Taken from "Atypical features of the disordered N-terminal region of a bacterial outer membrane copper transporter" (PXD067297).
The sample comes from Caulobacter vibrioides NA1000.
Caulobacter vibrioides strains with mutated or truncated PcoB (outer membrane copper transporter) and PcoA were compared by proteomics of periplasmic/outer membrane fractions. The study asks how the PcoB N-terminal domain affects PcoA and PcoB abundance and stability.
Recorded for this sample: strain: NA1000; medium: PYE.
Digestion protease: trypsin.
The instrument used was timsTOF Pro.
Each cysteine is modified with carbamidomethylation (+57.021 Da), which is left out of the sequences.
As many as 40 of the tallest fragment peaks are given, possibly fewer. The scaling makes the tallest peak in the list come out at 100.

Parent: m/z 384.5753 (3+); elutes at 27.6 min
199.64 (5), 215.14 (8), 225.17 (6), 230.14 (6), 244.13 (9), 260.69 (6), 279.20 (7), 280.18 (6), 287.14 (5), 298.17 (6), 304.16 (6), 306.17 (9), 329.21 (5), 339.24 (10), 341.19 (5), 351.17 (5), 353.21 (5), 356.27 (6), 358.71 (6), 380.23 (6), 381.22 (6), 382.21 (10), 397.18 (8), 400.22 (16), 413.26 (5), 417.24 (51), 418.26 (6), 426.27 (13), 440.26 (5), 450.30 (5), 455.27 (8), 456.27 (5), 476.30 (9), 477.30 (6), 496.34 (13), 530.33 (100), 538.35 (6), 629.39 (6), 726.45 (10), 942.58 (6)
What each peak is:
- y4, 530.33
- y3, 417.24
- y3-NH3, 400.22
- b4, 426.27
- b3, 339.24
- y6, 726.45
- y2, 304.16
- y5, 629.39
Likeliest peptide: PLKSPVILER
ID confidence: 99%
Mods: none
Precursor mass error: -2.9 ppm
Intensity explained: 50%
Backbone bonds with an ion: 6 of 9
Protein match: Elongation factor G (fusA, B8H414)
Protein's organism: Caulobacter vibrioides
Precursor neutral mass: 1150.704 Da
Peptide ends: one end was not made by the enzyme